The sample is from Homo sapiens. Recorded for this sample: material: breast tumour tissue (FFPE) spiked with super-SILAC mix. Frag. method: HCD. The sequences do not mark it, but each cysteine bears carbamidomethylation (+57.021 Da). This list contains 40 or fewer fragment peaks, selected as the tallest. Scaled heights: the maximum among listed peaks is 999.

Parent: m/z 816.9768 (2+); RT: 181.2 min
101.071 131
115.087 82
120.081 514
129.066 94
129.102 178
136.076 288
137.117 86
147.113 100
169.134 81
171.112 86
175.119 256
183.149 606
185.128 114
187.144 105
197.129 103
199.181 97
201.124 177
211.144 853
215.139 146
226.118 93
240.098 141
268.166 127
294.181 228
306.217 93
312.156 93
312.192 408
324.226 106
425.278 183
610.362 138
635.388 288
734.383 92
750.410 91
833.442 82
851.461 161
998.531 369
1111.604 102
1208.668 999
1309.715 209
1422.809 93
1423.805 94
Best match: IPLTPIFTDTVIFR, probability 99%
Calculated mass: 1631.9287 Da
Precursor mass error: +6.3 ppm
Bond coverage: 9 of 13
Species: Homo sapiens
Residues the ladder does not order: I1-P2, T10-F13
Peaks accounted for: Imm-F at 120.08, y1 at 175.12, a2 at 183.15, LT-CO internal at 187.14, LT-H2O internal at 197.13, TV internal at 201.12, b2 at 211.14, LT internal at 215.14, PLT-H2O internal at 294.18, b3-H2O at 306.22, PLT internal at 312.19, b3 at 324.23, b4 at 425.28, y5 at 635.39, y6 at 750.41, y7-H2O at 833.44, y7 at 851.46, y8 at 998.53, y9 at 1111.60, y10 at 1208.67, y11 at 1309.72, y12 at 1422.81, y12 M+1 at 1423.81